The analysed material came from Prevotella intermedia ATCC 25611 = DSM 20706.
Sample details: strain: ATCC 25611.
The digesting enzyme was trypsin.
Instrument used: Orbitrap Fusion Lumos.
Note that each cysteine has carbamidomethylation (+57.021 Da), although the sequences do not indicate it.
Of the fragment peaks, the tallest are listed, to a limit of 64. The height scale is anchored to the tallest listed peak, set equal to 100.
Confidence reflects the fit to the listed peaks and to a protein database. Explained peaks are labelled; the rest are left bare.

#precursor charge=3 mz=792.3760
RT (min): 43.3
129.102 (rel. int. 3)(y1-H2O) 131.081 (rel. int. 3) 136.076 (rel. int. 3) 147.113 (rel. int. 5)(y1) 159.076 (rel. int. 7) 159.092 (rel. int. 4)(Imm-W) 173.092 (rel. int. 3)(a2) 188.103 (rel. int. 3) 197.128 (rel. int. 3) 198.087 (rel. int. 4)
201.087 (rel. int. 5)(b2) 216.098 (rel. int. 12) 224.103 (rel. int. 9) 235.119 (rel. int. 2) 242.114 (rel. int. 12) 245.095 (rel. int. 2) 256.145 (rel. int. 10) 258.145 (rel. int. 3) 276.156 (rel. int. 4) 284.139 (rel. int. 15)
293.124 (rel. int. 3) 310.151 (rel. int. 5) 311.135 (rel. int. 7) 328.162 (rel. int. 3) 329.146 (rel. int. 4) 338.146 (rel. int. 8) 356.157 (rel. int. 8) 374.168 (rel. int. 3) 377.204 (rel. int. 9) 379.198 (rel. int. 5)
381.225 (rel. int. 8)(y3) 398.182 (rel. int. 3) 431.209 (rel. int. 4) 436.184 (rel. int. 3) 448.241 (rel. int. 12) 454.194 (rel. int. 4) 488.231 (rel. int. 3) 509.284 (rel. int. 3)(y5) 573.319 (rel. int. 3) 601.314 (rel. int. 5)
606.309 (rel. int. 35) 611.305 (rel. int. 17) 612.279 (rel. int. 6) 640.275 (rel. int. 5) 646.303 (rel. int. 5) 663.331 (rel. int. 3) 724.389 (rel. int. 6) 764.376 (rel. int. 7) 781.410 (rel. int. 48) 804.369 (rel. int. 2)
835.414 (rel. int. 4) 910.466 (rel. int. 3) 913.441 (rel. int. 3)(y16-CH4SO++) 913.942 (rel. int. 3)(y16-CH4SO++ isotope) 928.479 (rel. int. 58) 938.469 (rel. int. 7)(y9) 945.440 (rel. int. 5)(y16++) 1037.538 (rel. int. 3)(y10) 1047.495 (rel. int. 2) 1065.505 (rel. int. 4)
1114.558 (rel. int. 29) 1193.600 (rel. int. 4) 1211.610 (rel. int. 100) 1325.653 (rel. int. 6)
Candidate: EALTAPM(ox)FQM(ox)WVSENVGAPHK
Assignment confidence: 90%
Mods: oxidation on M7 and oxidation on M10
Mass error: -1.0 ppm
Share of listed intensity explained: 9%
Cleavages seen: 7 of 20
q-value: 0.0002
Observed mass: 2374.106 Da
Residues the ladder does not order: E1-A2, L3-A5, P6-W11, S13-V16, G17-A18, P19-H20
Likely also present: GTTNPWFGLYATEK (2+), giving 159.076 = b2 | 276.156 = y2 | 374.168 = b4 | 377.204 = y3 | 448.241 = y4 | 611.305 = y5 | 724.389 = y6 | 781.410 = y7 | 804.369 = b7 | 928.479 = y8 | 1114.558 = y9 | 1211.610 = y10 | 1325.653 = y11